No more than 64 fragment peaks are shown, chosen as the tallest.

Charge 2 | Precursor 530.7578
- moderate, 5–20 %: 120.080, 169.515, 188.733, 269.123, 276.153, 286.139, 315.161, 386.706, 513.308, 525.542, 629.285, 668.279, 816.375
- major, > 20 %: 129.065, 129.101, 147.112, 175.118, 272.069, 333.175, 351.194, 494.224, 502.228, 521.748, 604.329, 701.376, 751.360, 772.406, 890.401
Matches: {"QC(cam)APSAAVEK": "confident, 99%"}
Mods: carbamidomethylation on C2; Monoisotopic mass: 1059.5019 Da; Precursor error: -0.8 ppm; Share of listed intensity explained: 50%; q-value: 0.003; Stretches of unproven order: Q1-C2, S5-V8
Annotated peaks: y1-H2O = 129.10 | y1 = 147.11 | b2-NH3 = 272.07 | y2 = 276.15 | y7^2 = 351.19 | y8^2 = 386.71 | precursor-H2O^2 = 521.75 | y6 = 604.33 | b7-H2O = 668.28 | y7 = 701.38 | y8 = 772.41

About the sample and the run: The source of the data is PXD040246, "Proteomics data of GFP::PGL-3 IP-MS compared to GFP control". Sample species: Caenorhabditis elegans. The sample: material: embryos; treatment: heat stress (26 °C); extract: GFP-Trap immunoprecipitation. Proteolytic enzyme: trypsin. The instrument in this experiment was Orbitrap Exploris 480; ions were fragmented by HCD.